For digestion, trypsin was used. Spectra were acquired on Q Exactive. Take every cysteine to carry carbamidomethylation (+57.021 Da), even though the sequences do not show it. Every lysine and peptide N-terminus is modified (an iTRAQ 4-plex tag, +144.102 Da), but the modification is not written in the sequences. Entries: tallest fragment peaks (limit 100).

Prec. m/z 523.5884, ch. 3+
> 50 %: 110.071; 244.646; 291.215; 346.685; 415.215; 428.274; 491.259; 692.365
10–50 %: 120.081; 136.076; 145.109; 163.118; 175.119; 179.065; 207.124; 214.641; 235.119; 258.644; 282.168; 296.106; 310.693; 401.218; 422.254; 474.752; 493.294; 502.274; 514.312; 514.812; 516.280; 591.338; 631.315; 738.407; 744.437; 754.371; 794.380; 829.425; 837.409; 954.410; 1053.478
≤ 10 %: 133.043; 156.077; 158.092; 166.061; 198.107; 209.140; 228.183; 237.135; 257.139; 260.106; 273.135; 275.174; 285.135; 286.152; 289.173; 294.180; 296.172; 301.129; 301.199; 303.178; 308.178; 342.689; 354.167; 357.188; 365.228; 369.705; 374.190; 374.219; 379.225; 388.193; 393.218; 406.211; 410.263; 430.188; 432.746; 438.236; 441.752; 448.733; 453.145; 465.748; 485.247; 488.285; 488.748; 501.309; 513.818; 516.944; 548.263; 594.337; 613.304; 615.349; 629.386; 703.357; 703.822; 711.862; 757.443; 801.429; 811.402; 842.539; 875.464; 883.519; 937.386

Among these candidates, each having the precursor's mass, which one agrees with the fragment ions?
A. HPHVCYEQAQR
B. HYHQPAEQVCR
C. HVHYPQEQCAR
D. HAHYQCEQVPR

A - HPHVCYEQAQR. How many b and y ions match? 15 for A, 2 for B, 2 for C and 2 for D.

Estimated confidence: 0.99
Peak labels: H immonium 110.071 | y1 175.119 | y7 954.410 | b3 516.280 | y6 794.380 | tag ion 145.109 | b3 2+ 258.644 | y5 631.315 | b1 282.168 | y4 502.274 | y8 1053.478 | Y immonium 136.076 | a3 488.285 | y3 374.219 | y4-NH3 485.247 | y1-NH3 158.092 | b4 2+ 308.178 | C(cam) immonium 133.043 | b2 379.225 | y2-NH3 286.152 | b5 2+ 388.193 | y5-H2O 613.304 | b4 615.349 | y2 303.178 | y3-NH3 357.188 | y7-NH3 937.386 | internal CYE 453.145